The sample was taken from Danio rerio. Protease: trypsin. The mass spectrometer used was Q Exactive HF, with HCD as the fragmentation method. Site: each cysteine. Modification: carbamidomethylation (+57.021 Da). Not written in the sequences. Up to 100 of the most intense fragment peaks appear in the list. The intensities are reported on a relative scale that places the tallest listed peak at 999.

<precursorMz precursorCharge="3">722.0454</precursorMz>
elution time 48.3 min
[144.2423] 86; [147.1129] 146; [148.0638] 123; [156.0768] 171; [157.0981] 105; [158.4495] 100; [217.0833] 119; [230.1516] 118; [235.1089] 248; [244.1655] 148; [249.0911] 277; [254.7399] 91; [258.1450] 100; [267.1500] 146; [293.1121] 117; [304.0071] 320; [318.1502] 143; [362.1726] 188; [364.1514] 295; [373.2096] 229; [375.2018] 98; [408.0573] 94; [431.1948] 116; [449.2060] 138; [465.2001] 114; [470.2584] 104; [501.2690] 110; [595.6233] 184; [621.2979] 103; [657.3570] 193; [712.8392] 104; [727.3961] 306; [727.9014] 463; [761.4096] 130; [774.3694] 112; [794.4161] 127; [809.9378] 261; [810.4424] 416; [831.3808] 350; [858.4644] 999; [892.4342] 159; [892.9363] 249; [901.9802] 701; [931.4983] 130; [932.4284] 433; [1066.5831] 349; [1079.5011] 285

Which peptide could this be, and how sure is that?
M(ox)TISPPPETKPTLTPSPEPK [confident, 99%]

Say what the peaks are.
{"y1": 147.1129, "y2": 244.1655, "y3": 373.2096, "y4": 470.2584, "y10": 1066.5831, "y14++": 761.4096, "y15++": 809.9378, "y16++": 858.4644, "y17++": 901.9802, "b2": 249.0911, "b3": 362.1726, "b4": 449.2060, "b4-H2O": 431.1948, "y15++ iso1": 810.4424}

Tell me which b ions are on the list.
b2, b3 and b4.